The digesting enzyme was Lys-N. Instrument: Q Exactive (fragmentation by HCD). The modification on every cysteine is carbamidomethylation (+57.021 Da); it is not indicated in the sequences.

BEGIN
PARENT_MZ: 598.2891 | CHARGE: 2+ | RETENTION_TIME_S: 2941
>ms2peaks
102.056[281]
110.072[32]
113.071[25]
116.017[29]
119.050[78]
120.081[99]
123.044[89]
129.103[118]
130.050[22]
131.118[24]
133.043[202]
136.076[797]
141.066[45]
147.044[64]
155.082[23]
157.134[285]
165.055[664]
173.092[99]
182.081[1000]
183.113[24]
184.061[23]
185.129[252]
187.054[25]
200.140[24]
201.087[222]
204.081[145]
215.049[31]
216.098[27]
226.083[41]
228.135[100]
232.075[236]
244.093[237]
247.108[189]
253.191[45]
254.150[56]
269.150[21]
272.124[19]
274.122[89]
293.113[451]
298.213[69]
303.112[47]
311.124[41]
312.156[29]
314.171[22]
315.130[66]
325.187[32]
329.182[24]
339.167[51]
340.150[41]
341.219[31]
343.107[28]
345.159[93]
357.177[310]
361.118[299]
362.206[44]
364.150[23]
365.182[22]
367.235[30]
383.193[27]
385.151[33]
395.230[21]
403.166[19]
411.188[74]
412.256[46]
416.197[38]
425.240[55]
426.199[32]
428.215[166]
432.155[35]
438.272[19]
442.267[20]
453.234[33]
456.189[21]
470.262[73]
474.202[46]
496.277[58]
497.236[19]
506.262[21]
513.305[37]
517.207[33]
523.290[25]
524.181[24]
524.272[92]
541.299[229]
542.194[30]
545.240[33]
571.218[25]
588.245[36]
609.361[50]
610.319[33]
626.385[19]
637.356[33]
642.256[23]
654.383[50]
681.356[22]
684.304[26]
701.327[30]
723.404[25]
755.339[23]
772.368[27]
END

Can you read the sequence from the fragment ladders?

With a charge of 2+, the precursor at m/z 598.2891 amounts to 1194.564 Da as a neutral molecule.

y series read C-terminus first; origin at water plus a proton (19.018):
y1 182.081: +163.063 = Y
y2 311.124: +129.043 = E
y4 542.194: +231.070 = a gap that could be A + C(+57.02)
Delta (MH+ - last y): 653.38 = an open gap

b ions in order from the N-terminus, measured from a proton (1.007):
b2 185.129: +184.122 = a gap that could be A + L/I
b3 298.213: +113.084 = L/I
b4 412.256: +114.043 = N
b5 541.299: +129.043 = E
b6 654.383: +113.084 = L/I

That gives <gap 184.122>LNEL<gap 231.070>EY; these steps do not settle the rest. Leu and Ile weigh the same, so both are written L.

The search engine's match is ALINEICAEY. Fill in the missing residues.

184.122 = AL (calculated 184.121)
231.070 = C(cam)A (calculated 231.068)
The peptide's calculated mass is 1194.559 Da.

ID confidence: confident
Matched peaks: 182.081 y1 | 311.124 y2 | 542.194 y4 | 185.129 b2 | 298.213 b3 | 412.256 b4 | 541.299 b5 | 654.383 b6 | 293.113 y2-H2O | 364.150 y3-H2O | 524.181 y4-H2O | 395.230 b4-NH3 | 523.290 b5-H2O | 524.272 b5-NH3 | 637.356 b6-NH3 | 157.134 a2 | 513.305 a5 | 626.385 a6 | 339.167 int(INE-H2O) | 341.219 int(LIN) | 343.107 int(CAE-H2O) | 345.159 int(ICA) | 357.177 int(INE) | 361.118 int(CAE) | 385.151 int(EIC-H2O) | 403.166 int(EIC) | 470.262 int(LINE) | 474.202 int(EICA) | 517.207 int(NEIC) | 102.056 imm(E) | 133.043 imm(C(cam)) | 136.076 imm(Y)